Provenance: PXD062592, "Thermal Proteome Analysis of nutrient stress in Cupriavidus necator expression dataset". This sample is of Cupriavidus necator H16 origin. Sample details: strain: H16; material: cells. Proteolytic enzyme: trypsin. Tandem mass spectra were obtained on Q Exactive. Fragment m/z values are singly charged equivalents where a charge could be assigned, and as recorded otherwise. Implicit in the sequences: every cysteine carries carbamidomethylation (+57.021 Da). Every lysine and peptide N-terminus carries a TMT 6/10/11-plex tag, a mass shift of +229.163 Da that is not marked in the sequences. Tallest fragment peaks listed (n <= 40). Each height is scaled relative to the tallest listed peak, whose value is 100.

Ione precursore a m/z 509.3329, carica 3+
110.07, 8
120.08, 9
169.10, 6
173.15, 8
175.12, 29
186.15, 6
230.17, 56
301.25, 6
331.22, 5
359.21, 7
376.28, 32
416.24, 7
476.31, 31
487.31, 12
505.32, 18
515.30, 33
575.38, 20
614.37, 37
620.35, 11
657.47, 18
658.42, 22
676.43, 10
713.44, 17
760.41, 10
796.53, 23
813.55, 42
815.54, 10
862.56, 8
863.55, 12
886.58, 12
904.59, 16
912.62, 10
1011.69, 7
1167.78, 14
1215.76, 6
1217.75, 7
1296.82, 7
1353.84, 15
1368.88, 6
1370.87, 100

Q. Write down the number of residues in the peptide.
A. It contains 10 residues.

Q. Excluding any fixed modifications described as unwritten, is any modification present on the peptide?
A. No modifications to list.

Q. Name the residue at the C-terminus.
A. Residue: arginine (R).

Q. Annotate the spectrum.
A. y1 (175.12), whole tag (230.17), a1 (331.22), b1 (359.21), b2 (416.24), a3 (487.31), b3 (515.30), b4 (614.37), b5 (713.44), y5-NH3 (796.53), y5 (813.55), y6 (912.62), y7 (1011.69), y9 (1167.78)

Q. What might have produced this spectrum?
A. EGVVVPALKR
ID confidence: almost certain
Other possibilities: none

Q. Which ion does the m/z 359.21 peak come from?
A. mz=359.21; ion=b1; description=the first residue (E), charge 1+